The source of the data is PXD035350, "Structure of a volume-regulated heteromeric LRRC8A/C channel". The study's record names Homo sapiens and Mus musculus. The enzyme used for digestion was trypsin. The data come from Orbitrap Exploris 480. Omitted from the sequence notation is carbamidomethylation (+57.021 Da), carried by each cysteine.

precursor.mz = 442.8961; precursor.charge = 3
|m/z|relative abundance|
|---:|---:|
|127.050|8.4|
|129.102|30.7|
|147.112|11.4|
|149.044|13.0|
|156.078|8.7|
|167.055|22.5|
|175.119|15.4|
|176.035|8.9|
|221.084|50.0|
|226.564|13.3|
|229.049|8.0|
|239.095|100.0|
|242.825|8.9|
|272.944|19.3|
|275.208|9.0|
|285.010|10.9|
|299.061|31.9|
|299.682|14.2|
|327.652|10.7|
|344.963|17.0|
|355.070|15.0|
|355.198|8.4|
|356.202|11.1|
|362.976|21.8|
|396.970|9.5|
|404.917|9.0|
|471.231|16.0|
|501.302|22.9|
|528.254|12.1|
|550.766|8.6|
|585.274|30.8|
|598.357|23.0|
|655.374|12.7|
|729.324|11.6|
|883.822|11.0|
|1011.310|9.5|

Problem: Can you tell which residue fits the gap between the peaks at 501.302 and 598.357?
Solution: The gap amounts to 97.055; the matching residue is proline (P) at residue mass 97.053.

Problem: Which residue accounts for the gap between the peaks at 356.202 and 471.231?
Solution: Observed 115.029, residue mass 115.027, matched to aspartate (D).

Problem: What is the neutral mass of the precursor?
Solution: (m/z − 1.00728) × 3 = 1325.666 Da.

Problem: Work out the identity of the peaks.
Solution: y1 +K 147.112, y2 +K 275.208, y4 +PE 501.302, y5 +P 598.357, y5^2 299.682, y6 +G 655.374, b4 356.202, b5 +D 471.231, b6 +G 528.254, b7 +G 585.274, b9 +SG 729.324, y1-18 129.102, b8-18^2 327.652, internal PEK 355.198

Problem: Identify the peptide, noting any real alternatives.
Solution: RAAGDGGSGPPEKK
Confidence: 99%

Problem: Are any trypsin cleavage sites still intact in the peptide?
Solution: 2 altogether: after R1 and K13.

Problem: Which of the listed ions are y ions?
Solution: y1, y2, y4, y5 and y6.

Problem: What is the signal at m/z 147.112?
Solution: That's y1 at m/z 147.112, in other words the last residue (K), charge 1+.

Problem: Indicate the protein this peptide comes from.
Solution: E3 ubiquitin-protein ligase BRE1B (RNF40, O75150, Homo sapiens), residues 8 to 21 (not unique: other genes encoding it, 1).